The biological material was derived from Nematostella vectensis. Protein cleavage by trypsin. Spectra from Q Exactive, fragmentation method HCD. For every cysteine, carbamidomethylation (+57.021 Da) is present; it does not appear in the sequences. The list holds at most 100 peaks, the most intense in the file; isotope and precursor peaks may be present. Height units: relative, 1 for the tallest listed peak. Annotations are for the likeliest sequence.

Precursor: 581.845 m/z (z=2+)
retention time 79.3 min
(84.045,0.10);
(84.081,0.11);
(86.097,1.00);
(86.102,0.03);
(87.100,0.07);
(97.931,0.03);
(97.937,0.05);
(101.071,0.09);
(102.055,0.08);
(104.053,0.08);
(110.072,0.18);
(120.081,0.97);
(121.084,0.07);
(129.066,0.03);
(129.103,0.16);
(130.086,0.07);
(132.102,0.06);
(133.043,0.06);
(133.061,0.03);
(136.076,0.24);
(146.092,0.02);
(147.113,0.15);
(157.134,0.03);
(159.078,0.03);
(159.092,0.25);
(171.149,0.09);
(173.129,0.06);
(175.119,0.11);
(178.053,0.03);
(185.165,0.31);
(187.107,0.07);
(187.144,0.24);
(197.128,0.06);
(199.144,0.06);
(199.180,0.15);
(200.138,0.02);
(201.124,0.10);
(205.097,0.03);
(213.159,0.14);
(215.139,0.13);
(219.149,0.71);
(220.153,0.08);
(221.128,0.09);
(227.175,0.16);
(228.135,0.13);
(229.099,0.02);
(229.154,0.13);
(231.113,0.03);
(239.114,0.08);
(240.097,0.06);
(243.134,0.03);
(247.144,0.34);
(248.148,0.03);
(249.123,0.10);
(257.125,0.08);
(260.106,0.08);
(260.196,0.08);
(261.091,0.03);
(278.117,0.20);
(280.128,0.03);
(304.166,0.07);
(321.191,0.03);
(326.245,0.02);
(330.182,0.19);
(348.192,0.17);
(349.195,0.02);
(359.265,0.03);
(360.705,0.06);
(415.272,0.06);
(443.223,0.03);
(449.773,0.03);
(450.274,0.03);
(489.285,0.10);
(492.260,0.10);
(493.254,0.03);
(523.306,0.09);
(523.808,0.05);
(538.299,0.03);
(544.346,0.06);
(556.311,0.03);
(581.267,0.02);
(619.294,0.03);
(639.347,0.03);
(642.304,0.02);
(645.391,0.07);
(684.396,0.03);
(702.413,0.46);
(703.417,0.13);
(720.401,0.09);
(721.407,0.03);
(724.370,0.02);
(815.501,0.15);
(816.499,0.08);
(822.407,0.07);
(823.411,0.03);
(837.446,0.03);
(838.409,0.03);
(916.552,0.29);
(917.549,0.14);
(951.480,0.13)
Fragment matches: 86.097 = Imm-L/I, 120.081 = Imm-F, 219.149 = a2, 702.413 = y7, 247.144 = b2, 185.165 = VI-CO internal, 916.552 = y9, 187.144 = TL-CO internal, 330.182 = b3-H2O, 348.192 = b3, 129.103 = y1-H2O, 147.113 = y1, 815.501 = y8, 213.159 = VI internal, 917.549 = y9 13C, 703.417 = y7 13C, 228.135 = QV internal, 215.139 = TL internal, 84.081 = Imm-K-NH3, 84.045 = Imm-Q-NH3, 249.123 = FT internal, 523.306 = y10-H2O(2+), 221.128 = FT-CO internal, 101.071 = Imm-Q, 260.196 = y2, 220.153 = a2 13C, 816.499 = y8 13C, 645.391 = y6, 130.086 = y1-NH3, 121.084 = Imm-F 13C, 87.100 = Imm-L/I 13C, 197.128 = TL-H2O internal, 544.346 = y5, 523.808 = y10-H2O(2+) 13C, 248.148 = b2 13C, 449.773 = y9-H2O(2+), 450.274 = y9-H2O(2+) 13C, 231.113 = FT-H2O internal, 159.078 = GT internal, 359.265 = y3, 349.195 = b3 13C, 200.138 = QV-CO internal
Possible identities:
  VFTLGTGQVIK [99%]
Elemental formula: C54H91N13O15; Calculated mass: 1161.6758 Da; Intensity explained: 65%; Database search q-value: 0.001; Protein match: peptidylprolyl isomerase (NEMVEDRAFT_v1g28706, A7S7R3); Protein's organism: Nematostella vectensis; Precursor neutral mass: 1161.675 Da; Termini: one end was not made by the enzyme; Residues the ladder does not order: V1-F2, G7-Q8